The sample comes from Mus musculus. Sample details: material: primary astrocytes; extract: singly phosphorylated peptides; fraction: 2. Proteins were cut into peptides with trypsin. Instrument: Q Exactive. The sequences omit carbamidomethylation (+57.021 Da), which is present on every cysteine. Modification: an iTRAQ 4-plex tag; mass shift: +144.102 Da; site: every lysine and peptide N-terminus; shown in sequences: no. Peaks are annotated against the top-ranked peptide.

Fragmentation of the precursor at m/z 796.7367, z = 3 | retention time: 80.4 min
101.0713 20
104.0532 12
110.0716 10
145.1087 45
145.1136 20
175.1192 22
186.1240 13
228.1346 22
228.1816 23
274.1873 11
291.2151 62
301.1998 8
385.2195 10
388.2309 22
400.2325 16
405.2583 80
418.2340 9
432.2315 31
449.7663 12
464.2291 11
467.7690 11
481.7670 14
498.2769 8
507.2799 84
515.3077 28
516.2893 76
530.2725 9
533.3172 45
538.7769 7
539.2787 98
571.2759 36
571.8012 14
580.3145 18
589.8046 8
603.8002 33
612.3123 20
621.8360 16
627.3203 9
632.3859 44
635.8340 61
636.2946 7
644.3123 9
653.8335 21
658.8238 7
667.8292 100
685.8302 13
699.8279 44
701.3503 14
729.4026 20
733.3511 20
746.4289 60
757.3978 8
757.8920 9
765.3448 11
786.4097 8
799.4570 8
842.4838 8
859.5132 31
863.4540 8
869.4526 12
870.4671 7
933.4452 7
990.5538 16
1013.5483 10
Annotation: y2 405.2583; y3-NH3 516.2893; y1 291.2151; y5 746.4289; y3 533.3172; intact tag 145.1087; y4 632.3859; b9++ 699.8279; b7++ 571.2759; y6 859.5132; y3-H2O 515.3077; y2-NH3 388.2309; immonium Q 101.0713; y5-NH3 729.4026; y7 990.5538; immonium M 104.0532; b5++ 464.2291; y1-NH3 274.1873; b10++ 765.3448; y6-NH3 842.4838; b5-CH4SO 863.4540
Putative peptide: M[Oxidation]SM[Oxidation]KEVDEQMLNVQNK
How sure: secure
Alternatives: n/a
Mods: oxidation on M1 and oxidation on M3 | Elemental formula: C90[13C]9H170N25[15N]3O33S3 | Monoisotopic mass: 2387.1860 Da | Error: +0.9 ppm | Share of listed intensity explained: 44% | Backbone bonds with an ion: 9 of 15 | Observed mass: 2387.188 Da | Stretches of unproven order: M1-E5, V6-D7, E8-Q9